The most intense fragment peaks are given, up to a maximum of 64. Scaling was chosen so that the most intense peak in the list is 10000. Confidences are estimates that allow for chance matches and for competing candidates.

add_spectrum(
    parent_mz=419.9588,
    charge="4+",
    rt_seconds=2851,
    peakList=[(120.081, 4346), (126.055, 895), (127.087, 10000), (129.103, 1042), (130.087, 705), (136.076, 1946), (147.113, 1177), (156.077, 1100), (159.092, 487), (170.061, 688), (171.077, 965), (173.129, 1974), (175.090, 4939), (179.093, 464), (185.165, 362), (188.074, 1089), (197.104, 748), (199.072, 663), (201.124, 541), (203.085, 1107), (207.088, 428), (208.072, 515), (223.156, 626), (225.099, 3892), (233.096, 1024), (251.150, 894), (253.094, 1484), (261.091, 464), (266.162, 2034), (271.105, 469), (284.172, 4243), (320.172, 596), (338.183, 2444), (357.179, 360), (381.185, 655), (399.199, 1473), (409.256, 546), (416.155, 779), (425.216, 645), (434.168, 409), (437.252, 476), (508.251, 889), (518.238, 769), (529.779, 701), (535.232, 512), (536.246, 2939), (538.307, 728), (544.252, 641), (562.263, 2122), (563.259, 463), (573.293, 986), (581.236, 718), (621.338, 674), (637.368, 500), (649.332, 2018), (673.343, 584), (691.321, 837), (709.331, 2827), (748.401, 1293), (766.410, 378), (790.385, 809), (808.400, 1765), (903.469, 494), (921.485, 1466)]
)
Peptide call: AMESLSHLVFYDHK
Match probability: 99%
Elemental formula: C76H113N19O22S | Calculated monoisotopic mass: 1675.8028 Da | Error: +1.9 ppm | Explained intensity: 49% | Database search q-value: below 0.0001 | Observed mass: 1675.806 Da
Interpreted peaks:
m/z 120.081: imm(F)
m/z 129.103: y1-H2O
m/z 130.087: y1-NH3
m/z 136.076: imm(Y)
m/z 147.113: y1
m/z 175.090: a2
m/z 203.085: b2
m/z 266.162: y2-H2O
m/z 284.172: y2
m/z 320.172: internal LSH-H2O
m/z 338.183: internal LSH
m/z 381.185: y3-H2O
m/z 399.199: y3
m/z 416.155: internal YDH
m/z 425.216: internal SLSH
m/z 437.252: internal SHLV
m/z 529.779: y8(2+)
m/z 544.252: y4-H2O
m/z 562.263: y4
m/z 573.293: y9(2+)
m/z 673.343: y11(2+)
m/z 691.321: y5-H2O
m/z 709.331: y5
m/z 790.385: y6-H2O
m/z 808.400: y6
m/z 903.469: y7-H2O
m/z 921.485: y7

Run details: Digestion protease: trypsin. MS/MS fragmentation: HCD.